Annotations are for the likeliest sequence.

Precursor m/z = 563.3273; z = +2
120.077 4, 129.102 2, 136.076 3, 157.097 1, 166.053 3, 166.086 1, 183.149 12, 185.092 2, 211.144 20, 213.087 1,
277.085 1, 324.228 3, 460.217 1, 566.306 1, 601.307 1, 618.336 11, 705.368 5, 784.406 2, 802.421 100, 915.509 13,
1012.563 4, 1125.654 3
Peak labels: y_1 +F = 166.09, y_5 = 618.34, y_6 +S = 705.37, y_7 +P = 802.42, y_8 +I = 915.51, y_9 +P = 1012.56, b_2 +LP = 211.14, b_3 +I = 324.23, y_5-17 = 601.31, y_7-18 = 784.41, a_2 = 183.15, int(PS-28) = 157.10, int(PS) = 185.09, int(PSPQR) = 566.31
Match: LPIPSPQRAF (99%)
Molecular formula: C53H84N14O13
Calculated monoisotopic mass: 1124.6342 Da
Mass error: +5.2 ppm
Explained intensity: 91%
Bond coverage: 6 of 9
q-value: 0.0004
Protein match: Protein HIRA (HIRA, P54198)
Residues: 683-692

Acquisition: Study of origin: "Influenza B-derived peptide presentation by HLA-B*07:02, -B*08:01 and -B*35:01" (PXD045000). The sample material stems from Homo sapiens. Cryomilled cell lysis, HLA-I immunoaffinity purification with W6/32, acid elution, RP-HPLC fractionation pooled into 9 pools, iRT peptides spiked; DDA LC-MS/MS on Q Exactive Plus. Conditions of this sample: strain: C1R.B*35:01; material: B-lymphoblastoid cells; genotype: transfected with HLA-B*35:01; treatment: uninfected; extract: HLA class I peptides immunopurified with W6/32 antibody; fraction: pool 2. Proteolytic digestion was not part of the sample preparation.